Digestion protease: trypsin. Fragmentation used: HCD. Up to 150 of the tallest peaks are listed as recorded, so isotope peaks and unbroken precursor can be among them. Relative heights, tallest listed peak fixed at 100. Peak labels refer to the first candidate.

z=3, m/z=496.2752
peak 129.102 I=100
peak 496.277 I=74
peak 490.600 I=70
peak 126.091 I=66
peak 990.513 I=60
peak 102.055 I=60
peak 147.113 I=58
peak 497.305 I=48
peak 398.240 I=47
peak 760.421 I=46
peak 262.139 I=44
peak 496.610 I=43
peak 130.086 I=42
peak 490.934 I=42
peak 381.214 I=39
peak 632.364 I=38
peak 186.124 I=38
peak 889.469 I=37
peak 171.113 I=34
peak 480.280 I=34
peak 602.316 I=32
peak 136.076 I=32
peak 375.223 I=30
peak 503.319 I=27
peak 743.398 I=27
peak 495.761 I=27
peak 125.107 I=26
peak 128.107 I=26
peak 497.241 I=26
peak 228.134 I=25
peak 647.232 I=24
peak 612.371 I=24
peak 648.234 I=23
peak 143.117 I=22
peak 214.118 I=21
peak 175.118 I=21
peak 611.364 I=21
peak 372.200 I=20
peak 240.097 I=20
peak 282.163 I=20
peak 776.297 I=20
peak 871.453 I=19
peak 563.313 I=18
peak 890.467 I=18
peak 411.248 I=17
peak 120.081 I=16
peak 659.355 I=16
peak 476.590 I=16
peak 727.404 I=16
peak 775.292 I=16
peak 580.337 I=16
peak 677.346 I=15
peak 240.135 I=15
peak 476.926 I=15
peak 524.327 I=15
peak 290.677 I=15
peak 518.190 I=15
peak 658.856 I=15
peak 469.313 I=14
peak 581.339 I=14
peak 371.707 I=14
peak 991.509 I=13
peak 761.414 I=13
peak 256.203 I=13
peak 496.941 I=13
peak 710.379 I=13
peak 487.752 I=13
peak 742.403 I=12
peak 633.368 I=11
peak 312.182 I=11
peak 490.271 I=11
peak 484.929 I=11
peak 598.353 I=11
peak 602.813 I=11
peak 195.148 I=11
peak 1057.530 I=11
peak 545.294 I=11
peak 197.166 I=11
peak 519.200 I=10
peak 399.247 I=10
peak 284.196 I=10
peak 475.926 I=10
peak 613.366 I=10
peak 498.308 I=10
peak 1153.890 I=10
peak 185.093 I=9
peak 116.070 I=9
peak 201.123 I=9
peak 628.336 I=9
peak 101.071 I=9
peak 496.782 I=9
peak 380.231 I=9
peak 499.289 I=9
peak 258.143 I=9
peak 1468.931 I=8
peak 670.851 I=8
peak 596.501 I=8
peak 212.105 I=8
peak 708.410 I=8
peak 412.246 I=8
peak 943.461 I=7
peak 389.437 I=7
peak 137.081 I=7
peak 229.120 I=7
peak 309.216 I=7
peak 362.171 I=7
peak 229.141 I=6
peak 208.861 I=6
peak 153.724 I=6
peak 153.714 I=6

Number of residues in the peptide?
12 residues long.

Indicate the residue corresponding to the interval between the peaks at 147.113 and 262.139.
The gap is 115.026, which matches aspartate (D), residue mass 115.027.

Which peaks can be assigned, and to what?
y1 +K at 147.113, y2 +D at 262.139, y3 +I at 375.223, y4 +K at 503.319, y5 +E at 632.364, y6 +Q at 760.421, y7 +E at 889.469, y8 +T at 990.513, y9++ +V at 545.294, y10++ +N at 602.316, y11++ +L at 658.856, b1 +[+42.0106]-K at 171.113, b2 +L at 284.196, b3 +N at 398.240, b5 +VT at 598.353, b6 +E at 727.404, b11++ at 670.851, y1-H2O at 129.102, y1-NH3 at 130.086, y6-H2O at 742.403, y6-NH3 at 743.398, y6-H2O++ at 371.707, y6-NH3++ at 372.200, y7-H2O at 871.453, b3-H2O at 380.231, b3-NH3 at 381.214, b4-NH3 at 480.280, b5-H2O++ at 290.677, b6-NH3 at 710.379, a1 at 143.117, a2 at 256.203, p-H2O+++ at 490.271, p-NH3+++ at 490.600, p+++ at 496.277, internal NV-CO at 186.124, internal VT at 201.123, internal NV at 214.118, internal LN at 228.134, internal ID at 229.120, internal EK-H2O at 240.135, internal EK at 258.143, internal QEKI at 499.289, Q immonium at 101.071, E immonium at 102.055, b3 isotope at 399.247, p-NH3+++ isotope at 490.934, p+++ isotope at 496.610, p+++ 2nd isotope at 496.941, y10++ isotope at 602.813, y5 isotope at 633.368, y11++ isotope at 659.355, y7 isotope at 890.467, y8 isotope at 991.509

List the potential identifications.
1) [+42.0106]-KLNVTEQEKIDK | very strong, 99%

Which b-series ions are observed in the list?
b1, b2, b3, b5, b6 and b11.

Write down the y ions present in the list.
y1, y2, y3, y4, y5, y6, y7, y8, y9, y10 and y11.

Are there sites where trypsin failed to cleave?
2: after K1 and K9.